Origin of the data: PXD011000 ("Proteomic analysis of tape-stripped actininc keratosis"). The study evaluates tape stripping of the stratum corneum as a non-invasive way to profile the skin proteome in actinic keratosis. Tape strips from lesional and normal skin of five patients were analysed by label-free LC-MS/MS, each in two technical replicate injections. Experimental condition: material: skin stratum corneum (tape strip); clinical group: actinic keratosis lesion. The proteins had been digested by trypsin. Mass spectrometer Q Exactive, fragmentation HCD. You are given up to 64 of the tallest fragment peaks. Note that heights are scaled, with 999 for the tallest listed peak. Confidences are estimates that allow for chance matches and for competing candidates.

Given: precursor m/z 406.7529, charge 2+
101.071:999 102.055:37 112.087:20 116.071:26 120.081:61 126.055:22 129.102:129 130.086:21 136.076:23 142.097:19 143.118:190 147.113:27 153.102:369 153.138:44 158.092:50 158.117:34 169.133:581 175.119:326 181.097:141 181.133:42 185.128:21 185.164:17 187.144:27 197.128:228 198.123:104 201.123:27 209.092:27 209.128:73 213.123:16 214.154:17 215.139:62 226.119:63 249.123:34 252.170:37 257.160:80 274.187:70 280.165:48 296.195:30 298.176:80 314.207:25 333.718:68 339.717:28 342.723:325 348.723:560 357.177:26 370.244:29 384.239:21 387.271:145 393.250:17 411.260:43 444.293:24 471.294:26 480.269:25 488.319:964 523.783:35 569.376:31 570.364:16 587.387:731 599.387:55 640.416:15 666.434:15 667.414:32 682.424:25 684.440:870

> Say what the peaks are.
{"101.071": "a1", "488.319": "y4", "684.440": "y6", "587.387": "y5", "169.133": "internal-PV-CO", "175.119": "y1", "342.723": "y6++", "197.128": "internal-PV", "387.271": "y3", "198.123": "a2", "298.176": "internal-PVT", "257.160": "y2-NH3", "274.187": "y2", "333.718": "y6-H2O++", "226.119": "b2", "215.139": "internal-TL", "158.092": "y1-NH3", "280.165": "internal-PVT-H2O", "411.260": "internal-PVTL", "667.414": "y6-NH3", "569.376": "y5-H2O", "296.195": "internal-VTL-H2O", "370.244": "y3-NH3", "201.123": "internal-VT", "187.144": "internal-TL-CO", "471.294": "y4-NH3", "314.207": "internal-VTL", "112.087": "immonium R-NH3", "570.364": "y5-NH3", "666.434": "y6-H2O"}

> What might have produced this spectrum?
{"(+57.02)-APVTLVR": "85%"}

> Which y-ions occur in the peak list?
y1, y2, y3, y4, y5 and y6.

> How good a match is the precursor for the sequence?
We calculate m/z 406.7531, so the error is -0.4 ppm.